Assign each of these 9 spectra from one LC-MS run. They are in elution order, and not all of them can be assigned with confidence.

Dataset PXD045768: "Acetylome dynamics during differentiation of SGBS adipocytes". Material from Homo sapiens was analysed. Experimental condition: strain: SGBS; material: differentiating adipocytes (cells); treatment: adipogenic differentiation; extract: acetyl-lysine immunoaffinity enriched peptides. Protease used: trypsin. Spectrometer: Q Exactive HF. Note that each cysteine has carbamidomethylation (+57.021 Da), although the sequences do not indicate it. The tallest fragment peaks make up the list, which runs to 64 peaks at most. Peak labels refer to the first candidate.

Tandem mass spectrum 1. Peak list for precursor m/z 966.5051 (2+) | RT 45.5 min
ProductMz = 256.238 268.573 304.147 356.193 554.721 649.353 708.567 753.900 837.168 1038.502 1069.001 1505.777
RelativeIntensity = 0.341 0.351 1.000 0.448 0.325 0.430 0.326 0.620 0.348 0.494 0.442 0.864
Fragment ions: 649.353 (y7) | 1038.502 (y11) | 1505.777 (y15) | 356.193 (b3)
ID: NLQAPSK[Acetyl]LTNSSSTGTVGK (60%)

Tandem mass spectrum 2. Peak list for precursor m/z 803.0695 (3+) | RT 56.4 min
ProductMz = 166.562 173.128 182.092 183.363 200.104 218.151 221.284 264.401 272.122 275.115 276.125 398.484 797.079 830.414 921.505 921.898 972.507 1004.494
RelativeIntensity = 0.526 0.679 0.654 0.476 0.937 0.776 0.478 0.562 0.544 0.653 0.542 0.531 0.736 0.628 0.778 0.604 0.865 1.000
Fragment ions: 218.151 (y2) | 921.505 (y8) | 1004.494 (y18++) | 200.104 (b2) | 182.092 (b2-H2O) | 797.079 (p-H2O+++) | 272.122 (internal-VGD)
ID: QATVGDINTERPGM[Oxidation]LDFTGK[Acetyl]AK (55%)

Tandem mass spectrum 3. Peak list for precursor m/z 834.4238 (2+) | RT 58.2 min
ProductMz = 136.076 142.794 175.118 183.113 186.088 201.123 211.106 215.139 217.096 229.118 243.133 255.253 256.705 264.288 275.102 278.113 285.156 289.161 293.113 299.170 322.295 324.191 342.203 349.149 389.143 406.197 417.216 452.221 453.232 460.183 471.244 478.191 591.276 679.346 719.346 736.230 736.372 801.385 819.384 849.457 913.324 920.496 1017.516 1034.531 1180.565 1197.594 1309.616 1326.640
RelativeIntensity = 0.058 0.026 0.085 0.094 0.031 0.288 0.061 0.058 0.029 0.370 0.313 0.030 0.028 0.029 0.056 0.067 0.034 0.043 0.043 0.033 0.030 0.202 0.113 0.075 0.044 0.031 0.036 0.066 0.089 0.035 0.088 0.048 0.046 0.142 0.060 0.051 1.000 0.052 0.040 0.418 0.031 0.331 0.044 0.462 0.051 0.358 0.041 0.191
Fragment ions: 175.118 (y1) | 289.161 (y2) | 452.221 (y3) | 679.346 (y5) | 736.372 (y6) | 849.457 (y7) | 920.496 (y8) | 1034.531 (y9) | 1197.594 (y10) | 1326.640 (y11) | 229.118 (b2) | 342.203 (b3) | 471.244 (b4) | 819.384 (b7) | 719.346 (y6-NH3) | 1017.516 (y9-NH3) | 1180.565 (y10-NH3) | 1309.616 (y11-NH3) | 211.106 (b2-H2O) | 324.191 (b3-H2O) | 453.232 (b4-H2O) | 801.385 (b7-H2O) | 201.123 (a2) | 186.088 (internal-NA) | 215.139 (internal-LE-CO) | 243.133 (internal-LE) | 275.102 (internal-EY-H2O) | 278.113 (internal-YN) | 285.156 (internal-GGK[Acetyl]) | 293.113 (internal-EY) | 299.170 (internal-NAI) | 349.149 (internal-YNA) | 406.197 (internal-LEY) | 478.191 (internal-EYNA) | 136.076 (Y immonium)
ID: EVLEYNAIGGK[Acetyl]YNR (99%)
Modified residues: acetylation on K11 | Calculated monoisotopic mass: 1666.8315 Da | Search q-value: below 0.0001 | Protein's organism: Homo sapiens | Stretches of unproven order: E1-V2, G10-K11

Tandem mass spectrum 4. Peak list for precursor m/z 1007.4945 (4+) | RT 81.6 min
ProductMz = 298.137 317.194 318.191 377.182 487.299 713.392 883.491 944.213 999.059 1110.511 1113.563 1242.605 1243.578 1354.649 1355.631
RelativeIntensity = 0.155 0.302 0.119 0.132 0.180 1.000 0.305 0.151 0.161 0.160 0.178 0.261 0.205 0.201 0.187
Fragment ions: 317.194 (y3) | 487.299 (y5) | 713.392 (y7) | 883.491 (y8) | 1113.563 (y10) | 1242.605 (y11) | 377.182 (b3) | 1110.511 (b20++)
ID: VYNLDFNPPHVHGIDDVTGEPLVQQEDDK[Acetyl]PEAVAAR (60%)

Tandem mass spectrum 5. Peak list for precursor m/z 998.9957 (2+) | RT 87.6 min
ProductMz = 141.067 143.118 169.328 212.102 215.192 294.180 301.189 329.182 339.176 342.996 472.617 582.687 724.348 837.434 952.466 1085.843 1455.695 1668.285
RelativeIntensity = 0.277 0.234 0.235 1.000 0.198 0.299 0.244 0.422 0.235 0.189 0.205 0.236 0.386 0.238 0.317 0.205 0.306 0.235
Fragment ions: 294.180 (y2) | 724.348 (y6) | 837.434 (y7) | 952.466 (y8) | 1455.695 (y12) | 329.182 (b4) | 141.067 (b2-H2O) | 212.102 (b3-H2O) | 301.189 (a4) | 143.118 (K(ac) immonium)
ID: GTAVVNGEFK[Acetyl]DLSLDDFK (90%)
Modified residues: acetylation on K10 | Calculated monoisotopic mass: 1995.9789 Da | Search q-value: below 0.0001 | Protein's organism: Homo sapiens | Stretches of unproven order: G1-V4, V5-N6, G7-K10, S13-D16, F17-K18

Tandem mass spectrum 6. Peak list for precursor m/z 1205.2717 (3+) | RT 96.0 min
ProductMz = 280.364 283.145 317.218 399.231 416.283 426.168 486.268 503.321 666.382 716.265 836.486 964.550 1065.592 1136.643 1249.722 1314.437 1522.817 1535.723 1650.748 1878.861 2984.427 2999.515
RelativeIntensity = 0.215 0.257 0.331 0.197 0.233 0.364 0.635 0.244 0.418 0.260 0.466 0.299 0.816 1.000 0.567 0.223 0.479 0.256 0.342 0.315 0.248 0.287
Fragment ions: 317.218 (y3) | 416.283 (y4) | 503.321 (y5) | 666.382 (y6) | 836.486 (y7) | 964.550 (y8) | 1065.592 (y9) | 1136.643 (y10) | 1249.722 (y11) | 1522.817 (y14) | 426.168 (b3) | 1535.723 (b13) | 1650.748 (b14) | 283.145 (a2)
ID: YFDLGLPNRDQTDDQVTIDSALATQK[Acetyl]YSVAVK (90%)
Modified residues: acetylation on K26 | Calculated monoisotopic mass: 3612.7948 Da | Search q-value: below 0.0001 | Protein's organism: Homo sapiens | Stretches of unproven order: Y1-D3, L4-D13, Q15-I18, D19-A21, A30-K32

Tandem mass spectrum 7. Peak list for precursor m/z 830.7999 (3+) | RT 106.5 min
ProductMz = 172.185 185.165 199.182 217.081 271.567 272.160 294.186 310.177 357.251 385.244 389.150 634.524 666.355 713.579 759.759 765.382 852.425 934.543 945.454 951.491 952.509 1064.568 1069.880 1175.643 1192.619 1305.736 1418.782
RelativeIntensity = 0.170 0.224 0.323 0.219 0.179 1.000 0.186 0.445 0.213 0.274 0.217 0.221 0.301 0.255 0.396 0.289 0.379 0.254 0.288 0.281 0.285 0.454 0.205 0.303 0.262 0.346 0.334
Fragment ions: 666.355 (y5) | 852.425 (y7) | 951.491 (y8) | 1064.568 (y9) | 1192.619 (y10) | 1305.736 (y11) | 1418.782 (y12) | 272.160 (b3) | 385.244 (b4) | 357.251 (a4) | 217.081 (internal-SE)
ID: TGIIVTTSEAVLLQLVADK[Acetyl]DHPK (90%)
Modified residues: acetylation on K19 | Calculated monoisotopic mass: 2489.3741 Da | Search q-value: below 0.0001 | Protein's organism: Homo sapiens | Stretches of unproven order: T1-I3, V5-V11, A17-D18, K19-K23

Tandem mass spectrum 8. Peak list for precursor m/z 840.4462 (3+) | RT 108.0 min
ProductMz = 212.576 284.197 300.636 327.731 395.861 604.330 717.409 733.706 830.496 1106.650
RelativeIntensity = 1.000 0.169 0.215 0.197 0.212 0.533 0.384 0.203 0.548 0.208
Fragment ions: 604.330 (y6) | 717.409 (y7) | 830.496 (y8) | 1106.650 (y10) | 284.197 (internal-IIG)
ID: KIEFDSASGTYTLYLIIGDATLK (60%)

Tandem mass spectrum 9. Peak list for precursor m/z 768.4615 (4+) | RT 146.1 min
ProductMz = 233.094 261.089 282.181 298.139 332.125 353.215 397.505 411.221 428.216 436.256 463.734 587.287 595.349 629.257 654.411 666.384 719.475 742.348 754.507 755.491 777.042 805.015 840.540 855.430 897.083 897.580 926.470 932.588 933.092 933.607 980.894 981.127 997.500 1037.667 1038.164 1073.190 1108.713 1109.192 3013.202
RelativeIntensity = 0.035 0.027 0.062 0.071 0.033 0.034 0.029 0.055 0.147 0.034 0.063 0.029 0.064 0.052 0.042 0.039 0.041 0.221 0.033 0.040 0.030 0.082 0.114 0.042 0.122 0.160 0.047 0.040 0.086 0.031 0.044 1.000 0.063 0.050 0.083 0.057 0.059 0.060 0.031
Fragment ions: 754.507 (y13++) | 805.015 (y14++) | 840.540 (y15++) | 897.083 (y16++) | 932.588 (y17++) | 981.127 (y18++) | 654.411 (y18+++) | 1037.667 (y19++) | 1073.190 (y20++) | 1108.713 (y21++) | 261.089 (b2) | 332.125 (b3) | 629.257 (b6) | 742.348 (b7) | 855.430 (b8) | 926.470 (b9) | 997.500 (b10) | 233.094 (a2) | 282.181 (internal-ALP) | 298.139 (internal-EAP) | 595.349 (internal-PAELLA) | 897.580 (y16++ isotope) | 933.092 (y17++ isotope) | 1038.164 (y19++ isotope)
ID: MEAPAELLAALPALATALALLLAWLLVRR (90%)
Modified residues: none | Calculated monoisotopic mass: 3069.8141 Da | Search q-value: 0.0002 | Protein's organism: Homo sapiens | Stretches of unproven order: M1-E2, P4-E6, A17-R29